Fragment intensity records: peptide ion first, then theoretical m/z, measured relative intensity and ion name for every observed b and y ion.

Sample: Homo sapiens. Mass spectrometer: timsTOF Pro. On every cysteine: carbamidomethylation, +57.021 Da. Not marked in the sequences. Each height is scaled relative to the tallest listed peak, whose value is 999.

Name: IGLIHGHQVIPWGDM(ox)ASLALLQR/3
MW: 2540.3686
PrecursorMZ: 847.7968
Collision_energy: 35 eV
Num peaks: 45
284.1969 222 b3
303.1775 184 y2
416.2616 428 y3
428.7430 642 b8 2+
478.2773 556 b9 2+
509.7893 203 y9 2+
529.3456 188 y4
534.3398 161 b5
534.8193 443 b10 2+
567.3028 184 y10 2+
583.3456 259 b11 2+
591.3613 109 b6
595.8135 154 y11 2+
600.3828 323 y5
676.3853 327 b12 2+
688.8532 285 y12 2+
704.8961 203 b13 2+
713.4669 368 y6
728.4202 229 b7
737.3796 999 y13 2+
762.4095 409 b14 2+
793.9216 105 y14 2+
800.4988 207 y7
835.9272 368 b15 2+
856.4788 259 b8
871.4458 267 b16 2+
871.5359 248 y8
907.4851 124 y16 2+
914.9618 203 b17 2+
955.5472 116 b9
971.5038 192 b18 2+
976.0145 214 y17 2+
1018.5714 98 y9
1063.5645 169 b20 2+
1068.6312 488 b10
1073.0547 184 y19 2+
1133.5983 176 y10
1184.1357 323 b22 2+
1190.6198 113 y11
1214.6495 207 y22 2+
1351.7633 90 b12
1376.6991 113 y12
1408.7848 101 b13
1473.7518 173 y13
1523.8118 199 b14

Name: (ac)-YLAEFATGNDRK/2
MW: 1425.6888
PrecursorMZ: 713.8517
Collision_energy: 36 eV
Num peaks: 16
303.2139 474 y2
319.1652 532 b2
390.2024 704 b3
418.2408 359 y3
519.2449 690 b4
532.2838 237 y4
589.3052 560 y5
666.3134 280 b5
690.3529 345 y6
737.3505 323 b6
761.3900 999 y7
908.4584 367 y8
1037.5011 165 y9
1108.5382 352 y10
1221.6222 79 y11
1280.5906 72 b11

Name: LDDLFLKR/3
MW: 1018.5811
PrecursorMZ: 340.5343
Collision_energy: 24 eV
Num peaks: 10
229.1183 129 b2
282.1868 258 y4 2+
303.2139 153 y2
338.7289 219 y5 2+
344.1452 134 b3
416.2980 357 y3
453.7558 58 y7 2+
563.3664 999 y4
676.4504 352 y5
791.4774 61 y6

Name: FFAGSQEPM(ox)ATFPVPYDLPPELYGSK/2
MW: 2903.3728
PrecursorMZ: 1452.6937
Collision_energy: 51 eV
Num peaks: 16
291.1663 582 y3
454.2296 483 y4
567.3137 143 y5
638.2933 285 b6
767.3359 318 b7
793.4091 285 y7
890.4618 933 y8
1003.5459 110 y9
1011.4241 450 b9
1082.4612 571 b10
1183.5088 999 b11
1281.6361 395 y11
1330.5773 527 b12
1378.6890 110 y12
1526.6985 252 b14
1574.8101 571 y14

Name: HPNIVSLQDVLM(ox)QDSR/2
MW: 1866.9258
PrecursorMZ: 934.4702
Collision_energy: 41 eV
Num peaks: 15
235.1190 752 b2
262.1510 123 y2
349.1619 831 b3
462.2459 629 b4
561.3143 999 b5
648.3464 550 b6
652.2719 876 y5
761.4304 528 b7
765.3560 427 y6
864.4244 517 y7
889.4890 573 b8
979.4513 415 y8
1004.5160 696 b9
1107.5099 270 y9
1307.6260 123 y11